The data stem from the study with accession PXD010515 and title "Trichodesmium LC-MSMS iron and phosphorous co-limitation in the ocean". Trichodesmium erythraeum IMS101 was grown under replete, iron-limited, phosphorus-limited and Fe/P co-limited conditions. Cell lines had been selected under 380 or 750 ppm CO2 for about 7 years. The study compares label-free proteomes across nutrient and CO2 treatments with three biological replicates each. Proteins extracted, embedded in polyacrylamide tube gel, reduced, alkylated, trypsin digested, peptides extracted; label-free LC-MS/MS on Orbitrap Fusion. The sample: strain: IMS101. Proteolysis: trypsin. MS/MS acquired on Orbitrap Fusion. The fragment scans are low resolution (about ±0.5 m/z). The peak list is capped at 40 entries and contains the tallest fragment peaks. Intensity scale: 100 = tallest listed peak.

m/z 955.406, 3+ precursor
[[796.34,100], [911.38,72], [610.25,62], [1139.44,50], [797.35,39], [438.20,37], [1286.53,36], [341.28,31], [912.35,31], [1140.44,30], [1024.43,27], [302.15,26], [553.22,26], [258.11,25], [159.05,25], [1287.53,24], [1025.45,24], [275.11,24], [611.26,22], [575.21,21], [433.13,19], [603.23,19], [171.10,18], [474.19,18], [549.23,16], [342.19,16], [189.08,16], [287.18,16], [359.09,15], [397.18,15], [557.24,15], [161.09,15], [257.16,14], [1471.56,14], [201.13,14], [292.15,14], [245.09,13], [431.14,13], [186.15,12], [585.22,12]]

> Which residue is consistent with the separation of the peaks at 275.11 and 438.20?
With a residue mass of 163.06, tyrosine (Y) matches the gap of 163.09.

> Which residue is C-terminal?
K (lysine).

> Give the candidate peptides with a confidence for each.
  GMEDGIDEGMSAVTGQFDIDWGDYQK 99%

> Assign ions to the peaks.
y2+ at 275.11 | y3+ at 438.20 | y4+ at 553.22 | y5+ at 610.25 | y6+ at 796.34 | y7+ at 911.38 | y8+ at 1024.43 | y9+ at 1139.44 | y10+ at 1286.53 | y12+ at 1471.56 | b2+ at 189.08 | b4+ at 433.13 | b6+ at 603.23 | b6++ at 302.15 | y2-H2O+ at 257.16 | y2-NH3+ at 258.11 | b2-H2O+ at 171.10 | b6-H2O+ at 585.22 | a2+ at 161.09 | a6+ at 575.21 | Imm-W at 159.05 | y5+ iso1 at 611.26 | y6+ iso1 at 797.35 | y7+ iso1 at 912.35 | y9+ iso1 at 1140.44 | y10+ iso1 at 1287.53

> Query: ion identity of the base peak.
The peak at m/z 796.34 is y6+: the last 6 residues (WGDYQK), charge 1+.

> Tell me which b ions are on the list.
b2, b4 and b6.

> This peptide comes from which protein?
Ferredoxin--NADP reductase (Tery_3658, Q10YF4), residues 367 to 392.